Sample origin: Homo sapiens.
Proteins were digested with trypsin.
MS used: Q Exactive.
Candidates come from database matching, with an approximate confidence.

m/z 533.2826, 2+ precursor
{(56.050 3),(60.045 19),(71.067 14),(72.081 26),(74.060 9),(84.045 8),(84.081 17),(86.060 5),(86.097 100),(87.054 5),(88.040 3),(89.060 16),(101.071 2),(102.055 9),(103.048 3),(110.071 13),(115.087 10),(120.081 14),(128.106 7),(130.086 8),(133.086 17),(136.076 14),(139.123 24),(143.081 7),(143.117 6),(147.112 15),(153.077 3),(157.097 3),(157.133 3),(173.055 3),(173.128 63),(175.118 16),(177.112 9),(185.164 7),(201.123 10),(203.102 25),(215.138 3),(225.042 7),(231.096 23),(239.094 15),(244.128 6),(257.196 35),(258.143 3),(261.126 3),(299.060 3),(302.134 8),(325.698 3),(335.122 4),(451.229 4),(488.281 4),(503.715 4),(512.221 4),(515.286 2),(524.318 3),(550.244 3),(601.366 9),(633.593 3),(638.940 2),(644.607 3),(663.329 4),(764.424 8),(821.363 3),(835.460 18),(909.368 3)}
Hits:
* TEAYLEAIR [0.98]
Modified residues: none | Precursor mass error: +0.4 ppm | Source protein: Secretogranin-3 (SCG3, Q8WXD2) | Position in protein: 405-413 | Protein's organism: Homo sapiens | Neutral mass: 1064.551 Da | Stretches of unproven order: T1-E2, E6-I8
Assigned peaks:
74.060: a1
84.045: imm. E-H2O
86.097: imm. L/I
102.055: imm. E
136.076: imm. Y
175.118: y1
203.102: a2
231.096: b2
302.134: b3
488.281: y4
601.366: y5
764.424: y6
835.460: y7